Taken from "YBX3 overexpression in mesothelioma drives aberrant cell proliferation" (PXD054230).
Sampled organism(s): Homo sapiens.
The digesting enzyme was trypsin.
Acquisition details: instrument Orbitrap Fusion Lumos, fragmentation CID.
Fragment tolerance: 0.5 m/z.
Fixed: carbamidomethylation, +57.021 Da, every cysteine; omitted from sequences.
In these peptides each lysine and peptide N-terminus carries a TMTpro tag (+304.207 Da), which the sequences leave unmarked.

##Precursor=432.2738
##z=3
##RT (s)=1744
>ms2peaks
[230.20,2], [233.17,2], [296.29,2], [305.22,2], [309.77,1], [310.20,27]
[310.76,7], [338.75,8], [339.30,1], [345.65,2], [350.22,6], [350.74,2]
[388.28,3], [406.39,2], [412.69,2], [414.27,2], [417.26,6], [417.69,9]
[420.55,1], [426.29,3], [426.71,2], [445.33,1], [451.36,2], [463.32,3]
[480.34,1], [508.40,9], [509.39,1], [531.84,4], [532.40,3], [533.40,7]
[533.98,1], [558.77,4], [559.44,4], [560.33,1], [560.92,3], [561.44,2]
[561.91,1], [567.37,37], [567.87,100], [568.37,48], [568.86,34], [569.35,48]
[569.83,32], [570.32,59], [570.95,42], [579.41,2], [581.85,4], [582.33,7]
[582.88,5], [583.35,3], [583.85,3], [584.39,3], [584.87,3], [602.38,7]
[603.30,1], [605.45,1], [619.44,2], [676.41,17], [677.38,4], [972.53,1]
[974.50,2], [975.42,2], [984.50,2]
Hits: {"TGRPAGK": "good, 90%"}
Mods: only the fixed ones; Formula: C44[13C]14H101N13[15N]4O15; Calculated mass: 1293.8014 Da; Precursor error: -1.4 ppm; Bonds covered: 4 of 6; Residues the ladder does not order: T1-G2, G6-K7
Peak annotations:
b3(2+)	310.20
y4(2+)	338.75
b2	463.32
y2	508.40
y2+i	509.39
y3	579.41
b3-NH3	602.38
b3-NH3+i	603.30
y4	676.41
y4+i	677.38